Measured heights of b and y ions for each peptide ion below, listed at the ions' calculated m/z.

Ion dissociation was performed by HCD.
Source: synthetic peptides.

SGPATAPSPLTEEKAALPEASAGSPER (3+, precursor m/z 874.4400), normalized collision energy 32
175.119 15 y(1)
242.114 6 b(3)
313.151 3 b(4)
401.214 8 y(3)
414.198 7 b(5)
488.246 3 y(4)
500.738 12 y(10)++
545.268 9 y(5)
616.305 7 y(6)
703.337 10 y(7)
774.374 18 y(8)
903.417 8 y(9)
924.473 8 b(19)++
1000.469 100 y(10)
1069.042 6 y(21)++
1104.561 8 y(22)++
1113.553 21 y(11)
1184.591 20 y(12)
1255.628 20 y(13)
1383.723 8 y(14)
1512.765 8 y(15)

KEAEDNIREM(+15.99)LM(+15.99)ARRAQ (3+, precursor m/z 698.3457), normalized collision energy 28
147.076 100 y(1)
258.145 21 b(2)
301.180 14 y(5)++
431.240 18 y(7)++
458.225 25 b(4)
504.758 41 y(8)++
573.251 95 b(5)
647.329 25 y(10)++
760.893 99 y(12)++
818.406 30 y(13)++
882.928 18 y(14)++
918.446 33 y(15)++
1085.522 25 b(9)

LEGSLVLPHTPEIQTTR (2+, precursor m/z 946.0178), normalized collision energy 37
175.119 22 y(1)
243.134 14 b(2)
276.167 2 y(2)
300.155 9 b(3)
387.187 17 b(4)
500.271 8 b(5)
599.340 3 b(6)
618.357 15 y(5)
844.452 36 y(7)
945.500 98 y(8)
1082.559 15 y(9)
1179.612 100 y(10)
1292.696 25 y(11)
1391.764 5 y(12)

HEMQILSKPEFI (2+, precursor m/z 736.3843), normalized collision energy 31
132.102 5 y(1)
267.109 100 b(2)
279.170 35 y(2)
398.149 21 b(3)
408.213 2 y(3)
505.266 78 y(4)
526.208 50 b(4)
532.781 6 b(9)++
597.303 13 b(10)++
633.361 17 y(5)
639.292 65 b(5)
670.837 10 b(11)++
720.393 22 y(6)
752.376 50 b(6)
833.477 21 y(7)
839.408 23 b(7)
946.561 9 y(8)
967.503 28 b(8)
1074.619 6 y(9)
1193.598 3 b(10)
1205.660 26 y(10)
1334.702 9 y(11)

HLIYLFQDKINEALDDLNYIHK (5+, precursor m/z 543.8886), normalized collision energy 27
147.113 20 y(1)
251.150 25 b(2)
284.172 18 y(2)
364.234 36 b(3)
394.227 13 y(6)++
394.229 13 b(6)++
509.254 24 y(8)++
515.771 10 b(8)++
527.298 90 b(4)
560.319 14 y(4)
565.796 26 y(9)++
600.976 27 y(15)+++
601.314 30 y(10)++
640.382 100 b(5)
643.662 33 y(16)+++
643.663 33 b(16)+++
674.362 31 y(5)
692.685 29 y(17)+++
757.904 15 b(12)++
787.446 14 y(6)
787.450 14 b(6)
793.422 15 b(13)++
902.473 19 y(7)
1017.500 32 y(8)

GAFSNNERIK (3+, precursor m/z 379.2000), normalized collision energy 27
129.066 27 b(2)
147.113 10 y(1)
260.197 2 y(2)
276.134 1 b(3)
330.195 4 y(5)++
387.217 21 y(6)++
416.298 10 y(3)
430.733 100 y(7)++
504.267 86 y(8)++
539.786 1 y(9)++
545.341 10 y(4)
659.383 21 y(5)
773.426 23 y(6)
860.458 24 y(7)

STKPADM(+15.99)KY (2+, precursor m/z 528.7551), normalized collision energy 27
182.081 14 y(1)
189.087 9 b(2)
310.176 5 y(2)
317.182 5 b(3)
370.668 3 y(6)++
434.715 22 y(7)++
438.218 10 b(8)++
457.212 24 y(3)
485.239 5 y(8)++
572.238 3 y(4)
600.299 20 b(6)
643.276 4 y(5)
740.328 100 y(6)
747.334 8 b(7)
868.423 9 y(7)
875.429 7 b(8)

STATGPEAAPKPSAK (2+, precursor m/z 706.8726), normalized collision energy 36
147.113 10 y(1)
189.087 22 b(2)
218.150 7 y(2)
260.124 9 b(3)
305.182 8 y(3)
361.172 9 b(4)
385.232 2 y(8)++
402.235 100 y(4)
418.193 3 b(5)
498.280 25 y(10)++
526.790 20 y(11)++
530.330 8 y(5)
577.314 8 y(12)++
612.833 3 y(13)++
627.382 95 y(6)
698.420 41 y(7)
769.457 36 y(8)
898.499 15 y(9)
995.552 49 y(10)
1052.573 42 y(11)
1153.621 16 y(12)
1224.658 8 y(13)

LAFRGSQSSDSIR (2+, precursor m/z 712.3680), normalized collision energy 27
175.119 40 y(1)
375.235 100 y(3)
488.298 13 b(4)
568.770 9 b(11)++
620.307 8 y(11)++
655.826 7 y(12)++
936.438 25 y(9)
1049.501 80 b(10)
1136.533 7 b(11)
1249.617 18 b(12)

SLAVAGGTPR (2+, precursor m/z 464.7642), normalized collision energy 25
175.119 1 y(1)
201.123 43 b(2)
272.160 62 b(3)
279.653 2 y(6)++
329.188 4 y(7)++
364.706 3 y(8)++
371.229 15 b(4)
373.219 2 y(3)
421.248 1 y(9)++
430.241 8 y(4)
442.266 6 b(5)
487.262 58 y(5)
499.287 1 b(6)
556.309 1 b(7)
558.299 100 y(6)
657.357 33 b(8)
657.368 33 y(7)
728.405 45 y(8)
841.489 1 y(9)

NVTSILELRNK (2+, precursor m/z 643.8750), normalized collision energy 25
147.113 4 y(1)
214.119 61 b(2)
261.156 13 y(2)
315.166 20 b(3)
402.198 9 b(4)
417.257 14 y(3)
486.795 9 y(8)++
515.282 8 b(5)
530.341 24 y(4)
537.319 97 y(9)++
570.822 1 b(10)++
586.854 13 y(10)++
628.366 9 b(6)
659.383 38 y(5)
757.409 6 b(7)
772.468 72 y(6)
885.552 22 y(7)
972.584 50 y(8)
1026.594 13 b(9)
1073.631 100 y(9)
1140.637 4 b(10)

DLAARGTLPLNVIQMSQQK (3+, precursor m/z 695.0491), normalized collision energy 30
147.113 23 y(1)
229.118 14 b(2)
275.171 10 y(2)
300.155 5 b(3)
375.184 4 y(6)++
403.230 5 y(3)
431.726 7 y(7)++
448.253 28 b(9)++
490.262 31 y(4)
504.795 9 b(10)++
561.817 26 b(11)++
611.351 43 b(12)++
621.302 42 y(5)
643.350 8 y(11)++
685.363 11 b(7)
749.361 59 y(6)
778.927 12 y(14)++
798.447 100 b(8)
862.445 68 y(7)
895.500 6 b(9)
961.514 16 y(8)
1008.584 20 b(10)
1075.556 18 y(9)
1122.627 31 b(11)
1221.695 14 b(12)